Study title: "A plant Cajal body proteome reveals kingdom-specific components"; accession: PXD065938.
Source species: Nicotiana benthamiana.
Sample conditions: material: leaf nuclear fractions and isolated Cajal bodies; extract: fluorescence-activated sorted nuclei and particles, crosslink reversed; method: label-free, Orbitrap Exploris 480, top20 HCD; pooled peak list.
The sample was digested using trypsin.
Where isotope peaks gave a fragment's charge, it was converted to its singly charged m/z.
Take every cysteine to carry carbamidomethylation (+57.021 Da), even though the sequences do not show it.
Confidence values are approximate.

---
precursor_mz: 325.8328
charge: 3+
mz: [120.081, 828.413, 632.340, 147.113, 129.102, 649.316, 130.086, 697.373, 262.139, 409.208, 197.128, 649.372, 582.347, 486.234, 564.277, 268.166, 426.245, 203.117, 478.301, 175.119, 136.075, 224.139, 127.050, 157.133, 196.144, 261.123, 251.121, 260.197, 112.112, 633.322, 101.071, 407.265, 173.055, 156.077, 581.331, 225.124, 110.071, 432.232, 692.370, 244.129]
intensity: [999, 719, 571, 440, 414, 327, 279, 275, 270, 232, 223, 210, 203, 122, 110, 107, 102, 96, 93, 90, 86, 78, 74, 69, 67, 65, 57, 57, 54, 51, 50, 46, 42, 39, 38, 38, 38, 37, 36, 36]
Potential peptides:
  FMDRPPGR - 0.98
PTMs: none
Elemental formula: C42H66N14O11S
Theoretical neutral mass: 974.4756 Da
Mass error: +1.0 ppm
Intensity explained: 35%
Cleavages seen: 5 of 7
Neutral mass: 974.477 Da
Labelled peaks: 120.081 (imm. F), 175.119 (y1+), 251.121 (a2+), 426.245 (y4+), 582.347 (y5+), 697.373 (y6+), 828.413 (y7+)